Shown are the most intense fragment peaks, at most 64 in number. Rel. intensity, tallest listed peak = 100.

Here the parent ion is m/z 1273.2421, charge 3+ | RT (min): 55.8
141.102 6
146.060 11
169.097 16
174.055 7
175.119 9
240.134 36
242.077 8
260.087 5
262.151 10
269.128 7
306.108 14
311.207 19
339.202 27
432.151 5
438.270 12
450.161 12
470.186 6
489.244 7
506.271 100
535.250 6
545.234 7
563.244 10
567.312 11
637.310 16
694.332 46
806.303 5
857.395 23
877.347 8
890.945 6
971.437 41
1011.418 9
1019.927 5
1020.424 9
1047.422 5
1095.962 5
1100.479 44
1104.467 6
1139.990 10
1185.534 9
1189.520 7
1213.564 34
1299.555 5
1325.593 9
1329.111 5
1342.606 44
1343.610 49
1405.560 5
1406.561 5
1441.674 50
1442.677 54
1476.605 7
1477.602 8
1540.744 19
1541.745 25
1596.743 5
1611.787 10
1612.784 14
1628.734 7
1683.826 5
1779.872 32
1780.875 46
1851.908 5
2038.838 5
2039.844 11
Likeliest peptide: GSDW(kyn)LGDQDAIHYM(ox)TEQAPAAVVELENYGMPFSR, 0.90
Mods: oxidation to kynurenine on W4 and oxidation on M14
Chemical formula: C166H245N43O57S2
Calculated mass: 3816.7036 Da
Intensity explained: 84%
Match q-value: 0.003
From protein: Succinate dehydrogenase [ubiquinone] flavoprotein subunit, mitochondrial (SDHA, P31040)
Location: 129-162
Observed mass: 3816.704 Da
Peak annotations:
y1	175.12
y2	262.15
y4	506.27
y5	637.31
y6	694.33
y7	857.40
y8	971.44
y9	1100.48
y10	1213.56
y11	1342.61
y12	1441.67
y13	1540.74
y14	1611.79
y16	1779.87
b3	260.09
b4	450.16
b5	563.24
b12	1299.56
b18	2038.84
b18²⁺	1019.93
y4-NH3	489.24
b3-H2O	242.08
b4-H2O	432.15
b5-H2O	545.23
b18-NH3²⁺	1011.42
a5	535.25
internal AP-CO	141.10
internal AP	169.10
internal APA	240.13
internal DW(kyn)	306.11
internal PAAV	339.20
internal PAAVV	438.27
internal PAAVVE	567.31
b18²⁺ M+1	1020.42
y11 M+1	1343.61
y12 M+1	1442.68
y13 M+1	1541.75
y14 M+1	1612.78
y16 M+1	1780.88
b18 M+1	2039.84

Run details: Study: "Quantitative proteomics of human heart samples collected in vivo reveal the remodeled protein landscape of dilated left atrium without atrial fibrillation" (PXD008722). In terms of species, the sample is from Homo sapiens. Experimental condition: material: right atrium biopsy; clinical group: mitral valve regurgitation; fraction: 2. Proteins were subjected to digestion with trypsin. Precursors were fragmented using HCD; instrument: Q Exactive.